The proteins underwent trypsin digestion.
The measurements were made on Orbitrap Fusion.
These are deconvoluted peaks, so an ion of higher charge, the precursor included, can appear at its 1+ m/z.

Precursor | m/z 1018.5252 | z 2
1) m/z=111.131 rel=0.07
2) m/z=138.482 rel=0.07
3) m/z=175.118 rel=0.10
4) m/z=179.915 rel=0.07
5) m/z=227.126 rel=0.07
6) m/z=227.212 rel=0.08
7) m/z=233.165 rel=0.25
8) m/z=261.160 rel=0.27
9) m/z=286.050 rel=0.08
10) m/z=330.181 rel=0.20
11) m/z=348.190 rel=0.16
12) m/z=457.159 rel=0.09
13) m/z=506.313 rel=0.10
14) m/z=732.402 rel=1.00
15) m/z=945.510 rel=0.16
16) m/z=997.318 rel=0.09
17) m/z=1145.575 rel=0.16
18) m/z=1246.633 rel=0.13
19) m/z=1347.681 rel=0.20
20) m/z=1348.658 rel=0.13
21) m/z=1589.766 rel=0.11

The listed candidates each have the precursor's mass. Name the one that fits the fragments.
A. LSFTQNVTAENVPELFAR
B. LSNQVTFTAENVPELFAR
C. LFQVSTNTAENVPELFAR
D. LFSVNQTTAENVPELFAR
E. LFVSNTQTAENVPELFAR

Candidate D, LFSVNQTTAENVPELFAR.

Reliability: confident, 99%
Matched peaks: 732.40 [y6]; 261.16 [b2]; 233.17 [a2]; 1347.68 [y12]; 330.18 [b3-H2O]; 1145.58 [y10]; 348.19 [b3]; 945.51 [y8]; 1246.63 [y11]; 1589.77 [y14]; 506.31 [y4]; 175.12 [y1]